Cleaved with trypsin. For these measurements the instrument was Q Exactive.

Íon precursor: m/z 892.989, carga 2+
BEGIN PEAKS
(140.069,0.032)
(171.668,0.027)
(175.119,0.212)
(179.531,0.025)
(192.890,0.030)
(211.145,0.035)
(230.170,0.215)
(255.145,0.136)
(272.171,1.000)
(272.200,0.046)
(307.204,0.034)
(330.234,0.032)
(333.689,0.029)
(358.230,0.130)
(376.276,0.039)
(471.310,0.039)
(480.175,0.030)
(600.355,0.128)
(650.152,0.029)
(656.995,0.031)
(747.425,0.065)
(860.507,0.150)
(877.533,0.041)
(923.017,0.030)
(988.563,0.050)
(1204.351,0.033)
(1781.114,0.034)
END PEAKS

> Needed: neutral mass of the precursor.
1783.963 Da, where the mass equals 2 times (m/z − 1.00728).

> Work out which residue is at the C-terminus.
Arginine (R).

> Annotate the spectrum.
175.119 -> y1; 211.145 -> internal-PL; 230.170 -> tag ion; 255.145 -> y2-17; 272.171 -> y2; 330.234 -> a1; 358.230 -> b1; 471.310 -> b2; 600.355 -> b3; 747.425 -> b4; 860.507 -> b5; 988.563 -> b6

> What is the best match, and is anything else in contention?
(+229.16)-QLEFLQPLAEDPR (very high, 99%)

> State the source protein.
Carbohydrate sulfotransferase 3 (CHST3, Q7LGC8), residues 279 to 291.

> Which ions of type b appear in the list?
b1, b2, b3, b4, b5 and b6.

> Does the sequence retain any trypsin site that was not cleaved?
Missed sites: 0.